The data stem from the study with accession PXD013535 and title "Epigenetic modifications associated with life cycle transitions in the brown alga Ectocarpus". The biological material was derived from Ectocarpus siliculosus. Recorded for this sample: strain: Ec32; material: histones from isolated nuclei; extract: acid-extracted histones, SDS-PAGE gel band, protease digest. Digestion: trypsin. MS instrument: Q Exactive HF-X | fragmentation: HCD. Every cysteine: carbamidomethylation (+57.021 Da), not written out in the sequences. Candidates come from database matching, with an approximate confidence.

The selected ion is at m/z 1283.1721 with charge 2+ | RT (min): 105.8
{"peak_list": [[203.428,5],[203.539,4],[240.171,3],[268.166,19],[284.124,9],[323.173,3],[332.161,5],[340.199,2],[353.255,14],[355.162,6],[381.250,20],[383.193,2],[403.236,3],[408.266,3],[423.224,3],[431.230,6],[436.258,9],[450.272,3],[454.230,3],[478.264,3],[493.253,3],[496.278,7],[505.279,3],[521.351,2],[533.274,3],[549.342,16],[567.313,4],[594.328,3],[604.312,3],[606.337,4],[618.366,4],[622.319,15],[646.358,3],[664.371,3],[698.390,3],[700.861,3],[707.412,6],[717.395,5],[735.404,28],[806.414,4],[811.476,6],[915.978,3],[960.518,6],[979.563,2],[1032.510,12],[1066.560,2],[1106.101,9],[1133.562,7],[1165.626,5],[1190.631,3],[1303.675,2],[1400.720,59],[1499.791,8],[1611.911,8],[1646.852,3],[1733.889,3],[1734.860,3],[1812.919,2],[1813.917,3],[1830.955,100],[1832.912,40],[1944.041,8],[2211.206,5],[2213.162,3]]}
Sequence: DAPAPGLIPSFVPGLTPEAEIFNGR (99%)
Mods: none
Calculated monoisotopic mass: 2564.3275 Da
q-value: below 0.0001
Species: Ectocarpus siliculosus
Observed mass: 2564.330 Da
Residues the ladder does not order: D1-P3, P5-L7, G14-L15, P17-E18, F22-R25
Labelled peaks:
- 1830.955: b19+
- 1400.720: y13+
- 735.404: b8+
- 381.250: int. PGLI
- 268.166: int. PGL
- 549.342: int. PAPGLI
- 622.319: b7+
- 1032.510: y9+
- 436.258: int. PAPGL
- 1106.101: y21++
- 284.124: b3+
- 1944.041: y18+
- 1499.791: y14+
- 1133.562: y10+
- 707.412: a8+
- 431.230: int. PSFV
- 355.162: b4+
- 1165.626: b12+
- 2211.206: y21+
- 717.395: b8-H2O+
- 332.161: int. PSF
- 806.414: y7+
- 606.337: y5+
- 1813.917: y17-NH3+
- 604.312: b7-H2O+
- 323.173: int. PAPG
- 915.978: y17++
- 1733.889: y16+
- 1646.852: y15+
- 493.253: y4+
- 700.861: y13++
- 594.328: a7+
- 1303.675: y12+
- 1066.560: b11+